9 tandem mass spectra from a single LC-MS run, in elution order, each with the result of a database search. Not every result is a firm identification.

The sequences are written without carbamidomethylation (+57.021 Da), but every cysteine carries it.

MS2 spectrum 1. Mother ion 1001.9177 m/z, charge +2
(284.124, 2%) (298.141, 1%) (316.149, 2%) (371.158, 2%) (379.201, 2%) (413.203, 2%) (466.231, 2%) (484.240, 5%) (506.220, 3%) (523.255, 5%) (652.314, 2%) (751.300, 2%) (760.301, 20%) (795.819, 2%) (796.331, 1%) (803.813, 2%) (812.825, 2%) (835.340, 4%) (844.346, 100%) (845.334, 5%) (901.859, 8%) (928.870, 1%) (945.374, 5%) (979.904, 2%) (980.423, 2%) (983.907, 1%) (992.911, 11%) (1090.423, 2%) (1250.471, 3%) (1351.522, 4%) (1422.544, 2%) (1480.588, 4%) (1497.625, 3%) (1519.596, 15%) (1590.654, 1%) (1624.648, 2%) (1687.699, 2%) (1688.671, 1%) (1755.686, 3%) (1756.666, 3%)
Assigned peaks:
284.124: int(DPA)
298.141: b3-H2O
316.149: b3
371.158: int(SDPA)
379.201: y3
413.203: b4
466.231: y4
484.240: b5
506.220: y5-NH3
523.255: y5
751.300: y15-H2O^2
760.301: y15^2
795.819: y16^2
835.340: y17-H2O^2
844.346: y17^2
901.859: y18^2
945.374: y19^2
992.911: p-H2O^2
1090.423: y11
1250.471: y12
1351.522: y13
1422.544: y14
1480.588: b15
1519.596: y15
1590.654: y16
1624.648: b17
1687.699: y17
1755.686: b18
Candidate sequences:
#1 ISDPAPATCGACGAEGSMTK plus a sodium ion in place of a proton (+21.982 Da), site not determined (90%)

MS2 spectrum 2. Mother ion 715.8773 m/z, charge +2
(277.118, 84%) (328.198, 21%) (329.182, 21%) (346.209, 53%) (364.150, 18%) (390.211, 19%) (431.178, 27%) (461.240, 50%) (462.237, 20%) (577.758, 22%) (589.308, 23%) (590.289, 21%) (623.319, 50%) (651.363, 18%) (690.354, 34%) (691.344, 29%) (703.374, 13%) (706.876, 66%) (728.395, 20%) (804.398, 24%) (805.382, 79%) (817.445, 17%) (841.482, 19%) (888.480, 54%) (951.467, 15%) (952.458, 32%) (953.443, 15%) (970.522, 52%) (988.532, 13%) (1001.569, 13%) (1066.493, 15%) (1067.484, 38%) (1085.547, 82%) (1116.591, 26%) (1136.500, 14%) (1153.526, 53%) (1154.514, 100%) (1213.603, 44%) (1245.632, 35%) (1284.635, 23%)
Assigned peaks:
328.198: y3-H2O
329.182: y3-NH3
346.209: y3
461.240: y4
590.289: y5
651.363: y11^2
703.374: y6
706.876: p-H2O^2
728.395: b6
841.482: b7
970.522: b8
1085.547: b9
1213.603: b10
1284.635: b11
Candidate sequences:
#1 ERLVTELEN(deam)QAK (95%)

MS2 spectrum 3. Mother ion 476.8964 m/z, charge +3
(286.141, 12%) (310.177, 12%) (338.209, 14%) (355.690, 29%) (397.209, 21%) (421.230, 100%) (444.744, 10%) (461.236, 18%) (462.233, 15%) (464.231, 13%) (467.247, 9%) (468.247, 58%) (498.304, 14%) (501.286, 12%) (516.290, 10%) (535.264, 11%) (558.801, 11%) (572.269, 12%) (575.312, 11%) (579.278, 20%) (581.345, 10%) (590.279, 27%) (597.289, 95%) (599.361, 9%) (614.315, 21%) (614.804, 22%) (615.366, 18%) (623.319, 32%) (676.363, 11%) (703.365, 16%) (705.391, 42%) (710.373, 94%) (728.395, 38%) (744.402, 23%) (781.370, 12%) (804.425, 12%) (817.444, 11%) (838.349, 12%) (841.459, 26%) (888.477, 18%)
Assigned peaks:
614.804: y11^2
781.370: y6
Candidate sequences:
#1 AEGGFSVEGYREK (55%)
#2 anything else (45%)

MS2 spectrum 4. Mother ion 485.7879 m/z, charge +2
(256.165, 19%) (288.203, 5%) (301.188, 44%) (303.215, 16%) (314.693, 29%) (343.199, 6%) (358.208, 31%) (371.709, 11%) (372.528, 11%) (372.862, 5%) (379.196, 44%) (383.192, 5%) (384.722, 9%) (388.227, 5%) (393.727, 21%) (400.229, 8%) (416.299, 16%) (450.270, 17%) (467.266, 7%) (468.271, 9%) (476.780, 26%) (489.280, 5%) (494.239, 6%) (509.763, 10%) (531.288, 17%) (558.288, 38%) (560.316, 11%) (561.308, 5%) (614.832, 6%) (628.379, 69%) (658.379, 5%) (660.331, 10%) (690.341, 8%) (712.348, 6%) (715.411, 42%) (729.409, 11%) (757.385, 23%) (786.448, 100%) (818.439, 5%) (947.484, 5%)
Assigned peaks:
256.165: b3
288.203: y2
314.693: y5^2
343.199: b4
358.208: y6^2
384.722: y7-H2O^2
393.727: y7^2
416.299: y3
450.270: y8^2
476.780: p-H2O^2
628.379: y5
715.411: y6
786.448: y7
Candidate sequences:
#1 ALASPDKIR (99%)

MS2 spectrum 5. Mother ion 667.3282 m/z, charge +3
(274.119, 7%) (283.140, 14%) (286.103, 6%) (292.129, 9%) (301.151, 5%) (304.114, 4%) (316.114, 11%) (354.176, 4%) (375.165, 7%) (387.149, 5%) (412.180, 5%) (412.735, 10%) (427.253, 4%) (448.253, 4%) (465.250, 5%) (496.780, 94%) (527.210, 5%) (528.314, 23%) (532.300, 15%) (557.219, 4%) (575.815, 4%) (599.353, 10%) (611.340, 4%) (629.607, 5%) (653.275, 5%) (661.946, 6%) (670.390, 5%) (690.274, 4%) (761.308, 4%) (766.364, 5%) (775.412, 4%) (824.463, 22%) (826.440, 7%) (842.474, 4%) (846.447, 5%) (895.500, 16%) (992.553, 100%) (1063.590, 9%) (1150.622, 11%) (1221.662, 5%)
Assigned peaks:
274.119: b3-H2O
286.103: int(STD-H2O)
292.129: b3
301.151: int(AAAS)
304.114: int(STD)
316.114: int(DEA)
375.165: b4-H2O
387.149: int(DEAA)
412.735: y10^2
448.253: y11^2
496.780: y12^2
528.314: y6
532.300: y13^2
575.815: y14^2
599.353: y7
670.390: y8
690.274: b7-H2O
761.308: b8-H2O
824.463: y10
895.500: y11
992.553: y12
1063.590: y13
1150.622: y14
1221.662: y15
Candidate sequences:
#1 GFSTDEAAASAPAAT(-h2o)AAPAAAAK (35%)
#2 anything else (65%)

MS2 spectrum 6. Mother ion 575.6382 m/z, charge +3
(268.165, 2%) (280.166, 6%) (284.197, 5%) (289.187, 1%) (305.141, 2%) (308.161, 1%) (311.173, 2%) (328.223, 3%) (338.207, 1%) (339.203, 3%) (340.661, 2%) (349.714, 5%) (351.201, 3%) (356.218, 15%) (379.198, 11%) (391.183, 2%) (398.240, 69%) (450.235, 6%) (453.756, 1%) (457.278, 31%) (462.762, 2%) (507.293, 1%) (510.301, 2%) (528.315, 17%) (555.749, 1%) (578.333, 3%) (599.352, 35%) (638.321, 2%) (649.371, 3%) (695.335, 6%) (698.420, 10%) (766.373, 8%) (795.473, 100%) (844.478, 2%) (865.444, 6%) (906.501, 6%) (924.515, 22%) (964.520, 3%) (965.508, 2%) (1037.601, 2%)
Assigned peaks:
305.141: b5^2
340.661: b6^2
391.183: b7^2
555.749: b10^2
844.478: y7
Candidate sequences:
#1 EREHGATVDDLLLQK isolated at M+1 (70%)
#2 anything else (30%)

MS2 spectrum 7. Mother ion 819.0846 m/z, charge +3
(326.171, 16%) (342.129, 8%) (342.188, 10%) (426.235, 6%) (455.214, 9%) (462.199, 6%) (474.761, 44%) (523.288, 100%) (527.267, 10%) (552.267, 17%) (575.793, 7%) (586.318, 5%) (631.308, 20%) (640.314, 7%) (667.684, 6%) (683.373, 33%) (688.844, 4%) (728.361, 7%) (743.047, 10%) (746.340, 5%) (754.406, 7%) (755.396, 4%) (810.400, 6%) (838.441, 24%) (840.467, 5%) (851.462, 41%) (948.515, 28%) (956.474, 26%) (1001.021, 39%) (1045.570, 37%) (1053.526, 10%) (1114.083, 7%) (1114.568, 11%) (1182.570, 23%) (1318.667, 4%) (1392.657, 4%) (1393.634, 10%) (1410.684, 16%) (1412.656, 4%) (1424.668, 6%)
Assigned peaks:
326.171: b3
342.129: int(DPE)
342.188: y7^2
426.235: y9^2
455.214: b4
474.761: y10^2
523.288: y11^2
552.267: b5
586.318: y6
631.308: int(PKEFE)
683.373: y7
728.361: int(PKEFEP)
743.047: y21^3
754.406: y8
838.441: y16^2
851.462: y9
948.515: y10
1001.021: y19^2
1045.570: y11
1392.657: b12-H2O
1410.684: b12
Candidate sequences:
#1 LDPEPLDPKEFEPPPAPPAAEAK (99%)

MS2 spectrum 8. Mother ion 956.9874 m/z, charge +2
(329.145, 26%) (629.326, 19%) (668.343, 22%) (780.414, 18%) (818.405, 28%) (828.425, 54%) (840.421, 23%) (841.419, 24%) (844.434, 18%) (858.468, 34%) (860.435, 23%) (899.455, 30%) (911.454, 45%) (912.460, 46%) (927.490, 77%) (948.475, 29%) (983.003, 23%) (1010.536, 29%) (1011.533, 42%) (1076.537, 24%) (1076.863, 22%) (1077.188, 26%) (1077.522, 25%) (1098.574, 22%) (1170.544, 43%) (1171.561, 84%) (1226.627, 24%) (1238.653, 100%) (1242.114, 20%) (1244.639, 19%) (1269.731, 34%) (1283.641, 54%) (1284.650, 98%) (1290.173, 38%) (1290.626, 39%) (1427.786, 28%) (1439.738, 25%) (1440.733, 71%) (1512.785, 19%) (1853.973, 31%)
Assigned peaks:
668.343: y6
840.421: y8
841.419: y8 M+1
899.455: y18^2
911.454: y9
912.460: y9 M+1
1010.536: y10
1011.533: y10 M+1
1170.544: y11
1283.641: y12
1284.650: y12 M+1
1439.738: y14
1440.733: y14 M+1
Candidate sequences:
#1 IESAAGVLCVATATFGTSR isolated at M+2 (90%)

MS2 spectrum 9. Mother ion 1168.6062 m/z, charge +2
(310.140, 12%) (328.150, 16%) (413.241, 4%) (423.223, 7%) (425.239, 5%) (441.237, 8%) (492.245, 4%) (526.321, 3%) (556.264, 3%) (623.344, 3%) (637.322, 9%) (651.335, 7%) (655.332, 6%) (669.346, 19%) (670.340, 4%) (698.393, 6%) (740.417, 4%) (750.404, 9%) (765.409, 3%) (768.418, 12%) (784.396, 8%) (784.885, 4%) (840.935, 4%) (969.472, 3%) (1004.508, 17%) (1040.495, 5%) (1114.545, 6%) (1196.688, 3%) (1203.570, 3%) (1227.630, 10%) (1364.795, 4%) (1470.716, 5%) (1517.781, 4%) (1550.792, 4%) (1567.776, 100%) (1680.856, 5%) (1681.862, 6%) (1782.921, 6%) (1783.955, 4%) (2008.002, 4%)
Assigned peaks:
310.140: int(PET-H2O)
328.150: int(PET)
425.239: b4
441.237: int(PETL)
637.322: b6-H2O
655.332: b6
698.393: y6
740.417: a7
750.404: b7-H2O
768.418: b7
784.396: y14^2
840.935: y15^2
1004.508: y18^2
1114.545: y10
1227.630: y11
1470.716: y13
1567.776: y14
1680.856: y15
1681.862: y15 M+1
2008.002: y18
Candidate sequences:
#1 LDVPETLPGWLTEADVAYFAK isolated at M+1 (90%)

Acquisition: Source species: Myxococcus xanthus DK 1622. The study asks how the phosphorylated single-domain response regulator EpsW activates exopolysaccharide biosynthesis in Myxococcus xanthus. It compares whole-cell proteomes of an epsW deletion mutant and wild type, and uses MiniTurbo proximity labelling (mTurbo-EpsW versus an sfGFP-mTurbo control) in wild type, difE and difD difG mutant backgrounds to find EpsW interaction partners. Sample details: strain: DK1622 background; material: cells. The sample was digested using trypsin. The mass spectrometer used was Orbitrap Exploris 480, with HCD as the fragmentation method.